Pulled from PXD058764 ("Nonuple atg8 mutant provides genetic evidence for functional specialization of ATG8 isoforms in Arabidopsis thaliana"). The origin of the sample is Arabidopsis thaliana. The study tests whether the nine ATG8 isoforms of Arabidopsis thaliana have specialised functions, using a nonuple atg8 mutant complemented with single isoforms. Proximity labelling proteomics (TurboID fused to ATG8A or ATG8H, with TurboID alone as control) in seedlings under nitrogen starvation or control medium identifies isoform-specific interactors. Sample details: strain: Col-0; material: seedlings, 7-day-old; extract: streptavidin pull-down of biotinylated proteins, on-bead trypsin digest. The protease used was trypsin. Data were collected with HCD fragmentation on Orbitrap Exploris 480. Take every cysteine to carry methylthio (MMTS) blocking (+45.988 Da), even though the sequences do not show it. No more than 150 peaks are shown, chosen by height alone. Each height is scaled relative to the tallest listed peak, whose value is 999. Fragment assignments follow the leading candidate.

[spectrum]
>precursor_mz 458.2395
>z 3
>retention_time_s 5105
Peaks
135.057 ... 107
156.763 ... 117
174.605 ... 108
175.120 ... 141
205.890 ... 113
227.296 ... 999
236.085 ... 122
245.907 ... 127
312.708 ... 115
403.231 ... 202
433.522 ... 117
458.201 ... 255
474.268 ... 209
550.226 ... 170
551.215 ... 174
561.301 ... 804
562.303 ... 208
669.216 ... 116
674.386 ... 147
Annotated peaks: y1 = 175.120, y3 = 403.231, y4 = 474.268, y5 = 561.301, y5+i = 562.303, y6 = 674.386
Best match: NSPESAIISAIDR
Confidence in the match: 90%
Modified residues: none | Elemental formula: C57H97N17O22 | Calculated mass: 1371.6994 Da | Error: -2.0 ppm | Cleavages seen: 5 of 12 | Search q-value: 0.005 | Order not shown by the fragments: N1-I7, I11-D12